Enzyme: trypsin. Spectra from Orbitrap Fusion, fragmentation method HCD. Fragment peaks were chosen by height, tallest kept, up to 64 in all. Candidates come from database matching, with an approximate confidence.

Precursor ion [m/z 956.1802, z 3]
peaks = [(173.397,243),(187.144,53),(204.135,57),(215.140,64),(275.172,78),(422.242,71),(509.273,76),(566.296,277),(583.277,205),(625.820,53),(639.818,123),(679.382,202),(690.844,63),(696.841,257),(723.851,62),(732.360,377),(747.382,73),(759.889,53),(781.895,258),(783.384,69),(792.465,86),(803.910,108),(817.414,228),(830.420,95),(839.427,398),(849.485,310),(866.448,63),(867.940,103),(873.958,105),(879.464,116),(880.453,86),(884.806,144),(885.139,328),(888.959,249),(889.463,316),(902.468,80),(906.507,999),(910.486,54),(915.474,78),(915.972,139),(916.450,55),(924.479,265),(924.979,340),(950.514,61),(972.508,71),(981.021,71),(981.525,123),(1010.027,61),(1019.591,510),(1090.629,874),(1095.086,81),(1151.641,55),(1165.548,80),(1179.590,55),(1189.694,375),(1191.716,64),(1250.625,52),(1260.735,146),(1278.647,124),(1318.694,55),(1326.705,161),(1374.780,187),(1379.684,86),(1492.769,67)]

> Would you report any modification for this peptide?
No modification to report.

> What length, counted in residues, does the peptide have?
Its length is 30 residues.

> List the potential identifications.
LTPPNRPGSAGMAELNAVALGGLLGSFAGK, 0.99

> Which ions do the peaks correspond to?
- 187.144: a2
- 204.135: y2
- 215.140: b2
- 275.172: y3
- 422.242: y4
- 509.273: y5
- 566.296: y6
- 625.820: b13²⁺
- 792.465: y8
- 803.910: b16²⁺
- 830.420: b17-H2O²⁺
- 839.427: b17²⁺
- 849.485: y9
- 880.453: b18-NH3²⁺
- 884.806: y28³⁺
- 885.139: y28³⁺ isotope
- 888.959: b18²⁺
- 889.463: b18²⁺ isotope
- 906.507: y10
- 915.474: b19-H2O²⁺
- 915.972: b19-NH3²⁺
- 924.479: b19²⁺
- 924.979: b19²⁺ isotope
- 950.514: p-NH3³⁺
- 972.508: b20-NH3²⁺
- 981.021: b20²⁺
- 981.525: b20²⁺ isotope
- 1019.591: y11
- 1090.629: y12
- 1179.590: b12
- 1189.694: y13
- 1250.625: b13
- 1260.735: y14
- 1326.705: y28²⁺
- 1374.780: y15
- 1379.684: b14
- 1492.769: b15